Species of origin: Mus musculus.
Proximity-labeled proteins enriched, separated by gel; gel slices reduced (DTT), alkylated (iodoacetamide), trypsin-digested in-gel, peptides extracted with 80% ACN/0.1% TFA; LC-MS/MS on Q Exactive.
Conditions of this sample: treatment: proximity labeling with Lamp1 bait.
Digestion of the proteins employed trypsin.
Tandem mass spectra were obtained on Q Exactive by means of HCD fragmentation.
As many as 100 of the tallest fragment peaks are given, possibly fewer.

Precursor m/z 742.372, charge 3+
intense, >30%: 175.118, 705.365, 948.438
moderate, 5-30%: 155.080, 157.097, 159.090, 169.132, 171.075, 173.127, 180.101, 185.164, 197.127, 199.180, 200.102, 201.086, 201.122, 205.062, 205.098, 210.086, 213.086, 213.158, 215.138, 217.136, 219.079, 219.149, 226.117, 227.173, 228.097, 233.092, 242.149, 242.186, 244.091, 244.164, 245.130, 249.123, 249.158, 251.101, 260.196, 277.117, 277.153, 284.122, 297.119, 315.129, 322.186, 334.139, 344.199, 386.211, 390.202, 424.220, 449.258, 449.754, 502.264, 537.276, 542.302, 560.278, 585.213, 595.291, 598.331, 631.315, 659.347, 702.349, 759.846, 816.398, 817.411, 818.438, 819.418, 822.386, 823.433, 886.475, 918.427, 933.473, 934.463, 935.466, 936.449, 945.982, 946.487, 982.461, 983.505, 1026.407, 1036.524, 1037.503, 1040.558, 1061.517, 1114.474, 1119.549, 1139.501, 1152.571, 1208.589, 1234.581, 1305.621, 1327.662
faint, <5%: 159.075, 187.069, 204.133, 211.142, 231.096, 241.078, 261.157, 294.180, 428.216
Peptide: YLHLAPQPADGEDLPAYQAR
Probability: 99%
PTMs: none | Elemental formula: C100H149N27O31 | Calculated mass: 2224.0913 Da | Bond coverage: 11 of 19 | Order not fixed by the main ion series: Y1-L2, H3-A5, P6-Q7, G11-E12, P15-A16, Y17-A19
Assignments:
175.118: y1
537.276: y4
705.365: y6
818.438: y7
933.473: y8
1119.549: y10
560.278: y10(2+)
1234.581: y11
1305.621: y12
277.153: b2
598.331: b5
823.433: b7
249.158: a2
386.211: a3
244.091: internal ADG
284.122: internal PAD
322.186: internal HLA
585.213: internal PADGED